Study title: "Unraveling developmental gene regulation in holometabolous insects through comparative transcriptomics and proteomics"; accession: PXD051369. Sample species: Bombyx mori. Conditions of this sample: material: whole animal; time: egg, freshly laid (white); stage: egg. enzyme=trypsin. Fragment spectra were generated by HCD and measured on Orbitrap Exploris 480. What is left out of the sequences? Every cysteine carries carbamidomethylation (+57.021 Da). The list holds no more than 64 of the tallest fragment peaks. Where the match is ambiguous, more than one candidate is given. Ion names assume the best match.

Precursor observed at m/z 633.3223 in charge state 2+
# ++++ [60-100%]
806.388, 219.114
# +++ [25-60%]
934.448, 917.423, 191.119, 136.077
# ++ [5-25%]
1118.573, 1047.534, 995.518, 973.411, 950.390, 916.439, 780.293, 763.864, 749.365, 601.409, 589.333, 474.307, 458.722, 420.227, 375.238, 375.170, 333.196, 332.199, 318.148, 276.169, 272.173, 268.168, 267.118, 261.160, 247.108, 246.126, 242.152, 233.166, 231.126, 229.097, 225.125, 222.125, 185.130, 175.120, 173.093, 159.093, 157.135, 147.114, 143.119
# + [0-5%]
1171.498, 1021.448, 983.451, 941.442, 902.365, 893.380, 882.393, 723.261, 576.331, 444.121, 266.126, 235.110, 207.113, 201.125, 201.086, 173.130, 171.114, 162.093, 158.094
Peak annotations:
ion	m/z
y1+ +R	175.120
y2+ +T	276.169
y3+ +V	375.238
y4+ +V	474.307
y5+ +D	589.333
y6+ +C	749.365
y7+ +G	806.388
y8+ +Q	934.448
y9+ +L	1047.534
y10+ +A	1118.573
b2+ +FA	219.114
b3+ +L	332.199
y1-NH3+	158.094
y8-H2O+	916.439
y8-NH3+	917.423
y8-H2O++	458.722
a2+	191.119
int. AL-CO	157.135
int. VT-CO	173.130
int. AL	185.130
int. VT	201.125
int. LQ	242.152
Suggested sequence: FALQGCDVVTR
Estimated probability: 0.99
PTMs: only the fixed ones
Calculated mass: 1264.6234 Da
Precursor mass error: +5.2 ppm
Intensity explained: 60%
Bond coverage: 10 of 10
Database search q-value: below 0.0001
Source protein: Immulectin (692630, Q7Z1E5)
Protein positions: 120-130
Protein's organism: Bombyx mori
Neutral mass: 1264.630 Da